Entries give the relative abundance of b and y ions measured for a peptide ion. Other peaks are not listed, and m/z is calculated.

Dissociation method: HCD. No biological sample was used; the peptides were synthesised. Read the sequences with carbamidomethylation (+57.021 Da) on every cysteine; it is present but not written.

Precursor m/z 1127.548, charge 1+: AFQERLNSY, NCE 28
- 347.171=370 [b3]
- 476.214=210 [b4]
- 632.315=730 [b5]
- 652.341=1000 [y5]
- 745.399=150 [b6]
- 781.384=130 [y6]
- 859.442=280 [b7]
- 946.474=520 [b8]

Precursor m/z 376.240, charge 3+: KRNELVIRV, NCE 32
- 118.086=40 [y1]
- 264.648=60 [b4^2]
- 274.187=90 [y2]
- 285.203=10 [b2]
- 321.190=20 [b5^2]
- 387.271=1000 [y3]
- 399.246=40 [b3]
- 486.340=780 [y4]
- 499.809=80 [y8^2]
- 528.289=150 [b4]
- 599.424=130 [y5]
- 641.373=70 [b5]
- 740.441=10 [b6]

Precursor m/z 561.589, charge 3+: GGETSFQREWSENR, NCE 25
- 115.050=150 [b2]
- 244.093=130 [b3]
- 289.162=60 [y2]
- 345.140=70 [b4]
- 418.204=40 [y3]
- 432.173=20 [b5]
- 488.733=130 [y7^2]
- 505.237=180 [y4]
- 552.763=230 [y8^2]
- 589.765=20 [b10^2]
- 626.297=450 [y9^2]
- 669.813=830 [y10^2]
- 691.316=70 [y5]
- 720.337=1000 [y11^2]
- 784.858=130 [y12^2]
- 820.358=20 [y6]
- 992.443=10 [b9]

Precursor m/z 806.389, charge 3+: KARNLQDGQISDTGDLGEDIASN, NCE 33
- 133.061=540 [y1]
- 220.093=380 [y2]
- 291.130=120 [y3]
- 506.270=280 [b9^2]
- 562.812=170 [b10^2]
- 606.328=100 [b11^2]
- 663.842=130 [b12^2]
- 711.426=100 [b6]
- 714.365=100 [b13^2]
- 742.876=80 [b14^2]
- 800.390=1000 [b15^2]
- 818.389=60 [y8]
- 826.453=330 [b7]
- 856.932=320 [b16^2]
- 883.474=80 [b8]
- 885.442=180 [b17^2]
- 949.964=80 [b18^2]
- 1007.477=950 [b19^2]
- 1011.533=170 [b9]
- 1124.617=150 [b10]
- 1326.676=60 [b12]

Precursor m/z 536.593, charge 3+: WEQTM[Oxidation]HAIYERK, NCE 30
- 147.113=49 [y1]
- 298.164=49 [y4^2]
- 303.214=73 [y2]
- 316.129=219 [b2]
- 390.224=73 [y6^2]
- 415.169=73 [b6^2]
- 432.257=122 [y3]
- 458.754=122 [y7^2]
- 532.271=146 [y8^2]
- 582.795=366 [y9^2]
- 595.320=610 [y4]
- 646.824=537 [y10^2]
- 708.404=537 [y5]
- 711.346=1000 [y11^2]
- 731.333=73 [b11^2]
- 779.441=342 [y6]
- 916.500=171 [y7]

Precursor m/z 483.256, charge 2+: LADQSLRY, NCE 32
- 182.081=240 [y1]
- 185.128=250 [b2]
- 300.155=60 [b3]
- 338.182=70 [y2]
- 451.266=80 [y3]
- 538.298=340 [y4]
- 666.357=460 [y5]
- 781.384=1000 [y6]
- 784.431=10 [b7]
- 852.421=700 [y7]